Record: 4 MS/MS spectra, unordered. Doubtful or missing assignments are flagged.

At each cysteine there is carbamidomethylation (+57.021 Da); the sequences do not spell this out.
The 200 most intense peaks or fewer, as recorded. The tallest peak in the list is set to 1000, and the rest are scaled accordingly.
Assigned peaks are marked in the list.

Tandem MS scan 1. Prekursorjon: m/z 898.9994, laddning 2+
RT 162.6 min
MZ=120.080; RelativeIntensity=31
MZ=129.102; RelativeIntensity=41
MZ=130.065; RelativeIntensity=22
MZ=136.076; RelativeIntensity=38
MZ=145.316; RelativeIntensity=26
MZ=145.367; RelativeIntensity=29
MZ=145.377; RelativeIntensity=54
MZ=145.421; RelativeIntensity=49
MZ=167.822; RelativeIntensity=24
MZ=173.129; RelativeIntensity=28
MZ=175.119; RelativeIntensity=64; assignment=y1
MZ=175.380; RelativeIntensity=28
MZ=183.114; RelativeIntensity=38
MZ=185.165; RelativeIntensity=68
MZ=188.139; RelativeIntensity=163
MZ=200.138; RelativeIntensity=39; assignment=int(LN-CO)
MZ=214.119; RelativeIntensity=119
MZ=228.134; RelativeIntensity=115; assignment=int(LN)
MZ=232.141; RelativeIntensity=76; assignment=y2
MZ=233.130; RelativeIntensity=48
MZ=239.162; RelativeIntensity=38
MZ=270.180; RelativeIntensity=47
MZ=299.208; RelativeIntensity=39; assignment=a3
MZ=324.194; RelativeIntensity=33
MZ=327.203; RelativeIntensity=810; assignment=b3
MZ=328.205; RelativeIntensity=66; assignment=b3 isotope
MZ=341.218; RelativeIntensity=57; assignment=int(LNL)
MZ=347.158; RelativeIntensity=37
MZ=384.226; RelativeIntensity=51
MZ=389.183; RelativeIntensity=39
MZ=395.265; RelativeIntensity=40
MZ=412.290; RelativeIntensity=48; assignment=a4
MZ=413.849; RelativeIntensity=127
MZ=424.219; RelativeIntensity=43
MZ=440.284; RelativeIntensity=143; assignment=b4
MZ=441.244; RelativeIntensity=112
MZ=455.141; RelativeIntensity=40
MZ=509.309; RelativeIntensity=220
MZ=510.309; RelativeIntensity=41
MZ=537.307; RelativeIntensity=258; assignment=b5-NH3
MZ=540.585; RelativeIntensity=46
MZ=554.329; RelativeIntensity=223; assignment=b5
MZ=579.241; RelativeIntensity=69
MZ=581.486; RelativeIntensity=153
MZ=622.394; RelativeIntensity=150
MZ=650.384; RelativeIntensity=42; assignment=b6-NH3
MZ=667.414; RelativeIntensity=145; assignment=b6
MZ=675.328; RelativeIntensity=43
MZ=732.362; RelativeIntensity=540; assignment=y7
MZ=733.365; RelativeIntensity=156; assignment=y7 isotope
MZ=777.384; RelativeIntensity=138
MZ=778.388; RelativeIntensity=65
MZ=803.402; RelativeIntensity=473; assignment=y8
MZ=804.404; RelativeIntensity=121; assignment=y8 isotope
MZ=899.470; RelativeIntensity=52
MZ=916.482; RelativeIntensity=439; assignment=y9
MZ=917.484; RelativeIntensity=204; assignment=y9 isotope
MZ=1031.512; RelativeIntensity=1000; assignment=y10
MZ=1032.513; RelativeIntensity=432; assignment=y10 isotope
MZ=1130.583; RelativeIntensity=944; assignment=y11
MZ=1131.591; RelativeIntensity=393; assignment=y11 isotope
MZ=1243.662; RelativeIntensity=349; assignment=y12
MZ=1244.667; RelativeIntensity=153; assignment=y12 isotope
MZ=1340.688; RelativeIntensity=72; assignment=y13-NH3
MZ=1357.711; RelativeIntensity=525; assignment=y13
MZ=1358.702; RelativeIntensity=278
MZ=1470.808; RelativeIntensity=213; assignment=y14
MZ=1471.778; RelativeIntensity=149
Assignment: (+27.99)-IGKLNLVDLAGSENIGR, tentative; alternatively IGK(+27.99)LNLVDLAGSENIGR, doubtful

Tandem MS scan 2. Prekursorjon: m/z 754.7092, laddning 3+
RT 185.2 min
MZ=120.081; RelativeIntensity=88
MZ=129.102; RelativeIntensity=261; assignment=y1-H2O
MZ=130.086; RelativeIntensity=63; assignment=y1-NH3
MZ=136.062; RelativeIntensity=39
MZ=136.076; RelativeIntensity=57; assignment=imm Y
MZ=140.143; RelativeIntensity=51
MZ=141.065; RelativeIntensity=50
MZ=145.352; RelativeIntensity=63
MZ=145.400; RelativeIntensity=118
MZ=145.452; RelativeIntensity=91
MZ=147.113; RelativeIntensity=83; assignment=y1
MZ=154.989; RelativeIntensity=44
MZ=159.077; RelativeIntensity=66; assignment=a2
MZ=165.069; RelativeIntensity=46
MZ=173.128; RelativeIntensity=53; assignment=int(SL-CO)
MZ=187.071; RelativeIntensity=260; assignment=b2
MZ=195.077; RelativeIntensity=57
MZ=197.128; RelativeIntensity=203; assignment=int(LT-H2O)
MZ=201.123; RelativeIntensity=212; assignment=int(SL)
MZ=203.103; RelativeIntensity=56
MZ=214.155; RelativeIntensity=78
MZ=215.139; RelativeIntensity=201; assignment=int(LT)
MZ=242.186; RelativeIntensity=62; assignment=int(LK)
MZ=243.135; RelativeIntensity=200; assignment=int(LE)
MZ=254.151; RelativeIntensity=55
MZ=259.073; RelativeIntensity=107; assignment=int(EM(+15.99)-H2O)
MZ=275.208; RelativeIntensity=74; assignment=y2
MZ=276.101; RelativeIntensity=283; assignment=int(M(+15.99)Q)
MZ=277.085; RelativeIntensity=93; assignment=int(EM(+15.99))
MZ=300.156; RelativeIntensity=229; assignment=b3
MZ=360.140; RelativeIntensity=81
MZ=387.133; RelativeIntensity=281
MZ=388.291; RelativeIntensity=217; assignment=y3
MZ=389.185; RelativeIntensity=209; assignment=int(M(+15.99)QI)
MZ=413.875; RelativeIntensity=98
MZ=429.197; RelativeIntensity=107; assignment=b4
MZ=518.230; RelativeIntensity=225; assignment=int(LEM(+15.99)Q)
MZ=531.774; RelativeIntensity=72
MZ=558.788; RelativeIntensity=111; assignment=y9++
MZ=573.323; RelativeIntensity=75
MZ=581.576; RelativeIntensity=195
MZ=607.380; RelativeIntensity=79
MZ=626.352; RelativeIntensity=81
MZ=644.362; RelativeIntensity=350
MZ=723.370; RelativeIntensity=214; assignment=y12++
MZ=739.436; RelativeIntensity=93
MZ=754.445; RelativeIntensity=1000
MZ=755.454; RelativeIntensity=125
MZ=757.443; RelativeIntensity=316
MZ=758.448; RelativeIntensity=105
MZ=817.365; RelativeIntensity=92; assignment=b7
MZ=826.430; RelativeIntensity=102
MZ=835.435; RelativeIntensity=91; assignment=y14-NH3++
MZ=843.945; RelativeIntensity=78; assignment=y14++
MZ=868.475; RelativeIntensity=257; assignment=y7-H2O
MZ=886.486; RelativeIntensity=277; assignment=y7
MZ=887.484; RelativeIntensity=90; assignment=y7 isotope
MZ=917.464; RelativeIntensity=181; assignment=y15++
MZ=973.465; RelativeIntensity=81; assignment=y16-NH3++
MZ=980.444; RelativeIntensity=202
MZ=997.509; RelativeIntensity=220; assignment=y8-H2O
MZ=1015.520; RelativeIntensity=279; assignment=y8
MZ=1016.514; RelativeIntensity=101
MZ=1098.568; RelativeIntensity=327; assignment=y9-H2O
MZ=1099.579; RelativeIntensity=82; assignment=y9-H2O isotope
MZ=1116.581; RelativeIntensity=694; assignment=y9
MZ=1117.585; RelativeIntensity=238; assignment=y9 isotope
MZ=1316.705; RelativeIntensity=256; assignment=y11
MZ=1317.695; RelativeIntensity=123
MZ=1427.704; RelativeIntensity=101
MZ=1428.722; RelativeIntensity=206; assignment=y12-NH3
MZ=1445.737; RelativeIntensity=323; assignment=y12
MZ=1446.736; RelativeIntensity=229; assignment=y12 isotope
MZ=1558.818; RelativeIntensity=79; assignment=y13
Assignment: ADLEM(+15.99)QIESLTEELAYLKK with a sodium ion in place of a proton (+21.982 Da) (unlocalised), fairly confident

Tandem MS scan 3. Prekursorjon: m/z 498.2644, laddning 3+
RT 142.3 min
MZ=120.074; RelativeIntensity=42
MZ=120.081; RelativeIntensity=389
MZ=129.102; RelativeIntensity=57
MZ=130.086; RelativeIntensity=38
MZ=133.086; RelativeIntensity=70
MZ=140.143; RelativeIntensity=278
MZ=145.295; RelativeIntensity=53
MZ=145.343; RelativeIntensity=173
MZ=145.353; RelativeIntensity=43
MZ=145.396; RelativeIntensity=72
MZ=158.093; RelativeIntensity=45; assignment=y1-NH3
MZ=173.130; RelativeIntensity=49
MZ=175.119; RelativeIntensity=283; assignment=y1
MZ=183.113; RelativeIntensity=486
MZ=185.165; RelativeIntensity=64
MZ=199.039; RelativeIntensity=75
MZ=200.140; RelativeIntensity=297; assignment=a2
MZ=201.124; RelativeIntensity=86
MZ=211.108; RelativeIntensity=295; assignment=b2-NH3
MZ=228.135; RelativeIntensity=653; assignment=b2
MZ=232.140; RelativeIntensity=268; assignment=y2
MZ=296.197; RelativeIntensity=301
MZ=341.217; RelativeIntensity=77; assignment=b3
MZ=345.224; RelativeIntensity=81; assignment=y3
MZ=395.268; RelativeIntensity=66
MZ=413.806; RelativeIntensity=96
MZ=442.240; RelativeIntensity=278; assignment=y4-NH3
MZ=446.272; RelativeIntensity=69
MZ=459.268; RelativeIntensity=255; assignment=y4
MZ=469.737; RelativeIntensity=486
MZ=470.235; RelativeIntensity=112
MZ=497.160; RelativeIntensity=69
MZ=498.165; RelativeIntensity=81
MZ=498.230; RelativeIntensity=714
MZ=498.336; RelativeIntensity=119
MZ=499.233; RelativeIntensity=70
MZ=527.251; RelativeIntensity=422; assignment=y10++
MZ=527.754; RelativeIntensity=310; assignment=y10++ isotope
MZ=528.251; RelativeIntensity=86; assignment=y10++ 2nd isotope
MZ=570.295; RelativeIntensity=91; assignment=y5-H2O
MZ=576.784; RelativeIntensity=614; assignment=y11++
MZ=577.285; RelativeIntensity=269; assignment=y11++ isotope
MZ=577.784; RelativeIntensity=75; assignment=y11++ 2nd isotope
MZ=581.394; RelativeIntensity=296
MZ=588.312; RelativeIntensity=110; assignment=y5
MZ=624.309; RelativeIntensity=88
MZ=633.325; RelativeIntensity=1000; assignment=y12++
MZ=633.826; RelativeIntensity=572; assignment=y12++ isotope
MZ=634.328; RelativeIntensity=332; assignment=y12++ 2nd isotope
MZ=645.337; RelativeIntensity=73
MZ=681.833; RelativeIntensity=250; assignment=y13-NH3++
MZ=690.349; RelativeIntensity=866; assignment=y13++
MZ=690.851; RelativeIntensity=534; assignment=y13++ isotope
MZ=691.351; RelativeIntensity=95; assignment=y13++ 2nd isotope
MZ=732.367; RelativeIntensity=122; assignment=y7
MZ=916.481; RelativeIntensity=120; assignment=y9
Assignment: LNLVDLAGSENIGR with a sodium ion in place of a proton (+21.982 Da); the site is not settled, fairly confident

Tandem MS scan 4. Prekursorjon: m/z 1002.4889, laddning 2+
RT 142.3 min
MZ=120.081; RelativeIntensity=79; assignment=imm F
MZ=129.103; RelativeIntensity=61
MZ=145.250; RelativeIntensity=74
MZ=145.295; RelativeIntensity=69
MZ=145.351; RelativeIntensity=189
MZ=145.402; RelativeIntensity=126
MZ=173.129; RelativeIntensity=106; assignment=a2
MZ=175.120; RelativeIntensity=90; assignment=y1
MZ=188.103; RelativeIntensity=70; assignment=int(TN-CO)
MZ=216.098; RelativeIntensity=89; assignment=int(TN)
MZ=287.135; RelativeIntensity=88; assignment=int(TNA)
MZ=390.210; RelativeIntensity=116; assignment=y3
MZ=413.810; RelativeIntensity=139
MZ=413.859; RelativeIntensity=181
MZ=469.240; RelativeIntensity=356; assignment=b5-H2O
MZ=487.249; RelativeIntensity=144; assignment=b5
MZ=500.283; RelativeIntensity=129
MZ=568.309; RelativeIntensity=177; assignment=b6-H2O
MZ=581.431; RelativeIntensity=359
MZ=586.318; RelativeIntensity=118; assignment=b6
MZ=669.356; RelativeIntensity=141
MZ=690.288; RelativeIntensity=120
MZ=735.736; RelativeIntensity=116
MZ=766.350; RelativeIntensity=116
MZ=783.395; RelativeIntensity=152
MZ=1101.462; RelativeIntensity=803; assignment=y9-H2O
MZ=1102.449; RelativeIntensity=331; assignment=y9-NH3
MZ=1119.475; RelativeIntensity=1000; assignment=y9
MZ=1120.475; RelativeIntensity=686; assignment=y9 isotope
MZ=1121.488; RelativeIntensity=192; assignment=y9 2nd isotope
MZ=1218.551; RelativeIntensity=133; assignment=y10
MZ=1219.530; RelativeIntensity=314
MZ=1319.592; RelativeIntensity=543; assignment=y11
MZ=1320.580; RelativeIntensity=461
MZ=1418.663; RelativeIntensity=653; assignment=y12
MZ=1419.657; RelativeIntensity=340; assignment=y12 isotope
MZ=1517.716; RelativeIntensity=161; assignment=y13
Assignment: TVTNAVVTVPAYFNDSQR with a sodium ion in place of a proton (+21.982 Da) (unlocalised), tentative

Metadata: Source organism: Homo sapiens. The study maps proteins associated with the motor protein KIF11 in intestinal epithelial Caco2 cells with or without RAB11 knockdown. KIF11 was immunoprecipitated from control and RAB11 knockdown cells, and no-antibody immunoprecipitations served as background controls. Conditions of this sample: strain: Caco2; material: cell lysate immunoprecipitate; genotype: control; treatment: anti-KIF11 immunoprecipitation. Digestion: trypsin. Instrument used: Q Exactive HF. Fragmentation used: HCD.